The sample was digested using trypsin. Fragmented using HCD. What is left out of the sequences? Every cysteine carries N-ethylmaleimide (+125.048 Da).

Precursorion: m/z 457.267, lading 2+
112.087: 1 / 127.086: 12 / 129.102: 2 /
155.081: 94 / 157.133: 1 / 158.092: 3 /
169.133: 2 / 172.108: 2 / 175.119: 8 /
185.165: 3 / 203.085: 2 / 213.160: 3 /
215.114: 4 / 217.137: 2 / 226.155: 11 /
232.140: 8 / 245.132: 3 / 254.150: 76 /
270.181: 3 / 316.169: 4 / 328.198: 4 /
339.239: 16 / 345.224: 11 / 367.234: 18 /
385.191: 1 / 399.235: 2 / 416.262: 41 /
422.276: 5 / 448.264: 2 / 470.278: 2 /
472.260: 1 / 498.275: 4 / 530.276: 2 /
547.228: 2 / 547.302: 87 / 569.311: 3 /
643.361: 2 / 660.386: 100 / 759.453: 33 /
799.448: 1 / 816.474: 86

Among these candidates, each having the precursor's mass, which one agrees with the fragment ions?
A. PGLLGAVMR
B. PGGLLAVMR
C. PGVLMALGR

The answer is PGVLMALGR, option C.

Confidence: firm
Assignments:
y1 +R 175.119
y2 +G 232.140
y3 +L 345.224
y4 +A 416.262
y5 +M 547.302
y6 +L 660.386
y7 +V 759.453
y8 +G 816.474
b2 +PG 155.081
b3 +V 254.150
b4 +L 367.234
b5 +M 498.275
b6 +A 569.311
y1-NH3 158.092
y2-NH3 215.114
y3-NH3 328.198
y4-NH3 399.235
y5-NH3 530.276
y6-NH3 643.361
y8-NH3 799.448
a2 127.086
a3 226.155
a4 339.239
a5 470.278
precursor-H2O++ 448.264
int VL-CO 185.165
int MA 203.085
int VL 213.160
int LM-CO 217.137
int LM 245.132
int GVL 270.181
int LMA 316.169
immonium R-NH3 112.087